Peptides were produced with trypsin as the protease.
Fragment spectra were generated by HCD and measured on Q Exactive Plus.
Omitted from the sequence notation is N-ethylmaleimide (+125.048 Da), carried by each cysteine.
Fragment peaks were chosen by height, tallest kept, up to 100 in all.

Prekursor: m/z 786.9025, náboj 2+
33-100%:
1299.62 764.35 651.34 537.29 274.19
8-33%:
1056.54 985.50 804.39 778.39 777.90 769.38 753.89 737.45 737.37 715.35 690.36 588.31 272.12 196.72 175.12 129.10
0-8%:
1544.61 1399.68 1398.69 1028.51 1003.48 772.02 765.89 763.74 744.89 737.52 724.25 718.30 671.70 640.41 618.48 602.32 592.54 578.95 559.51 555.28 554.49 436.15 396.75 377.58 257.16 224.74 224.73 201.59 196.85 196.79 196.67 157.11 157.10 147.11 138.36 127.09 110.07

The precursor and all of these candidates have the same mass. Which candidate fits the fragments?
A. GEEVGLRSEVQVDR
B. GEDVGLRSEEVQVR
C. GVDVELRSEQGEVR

C fits best.

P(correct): 0.99
Ions assigned: 129.10 (a2+) | 157.10 (b2+) | 157.11 (y1-H2O+) | 175.12 (y1+) | 257.16 (y2-NH3+) | 272.12 (b3+) | 274.19 (y2+) | 537.29 (y9++) | 588.31 (y5+) | 651.34 (y11++) | 777.90 (prec-H2O++) | 778.39 (prec-NH3++) | 804.39 (y7+) | 985.50 (b9+) | 1056.54 (y9-NH3+) | 1299.62 (b12+) | 1398.69 (b13+) | 1399.68 (y12-NH3+)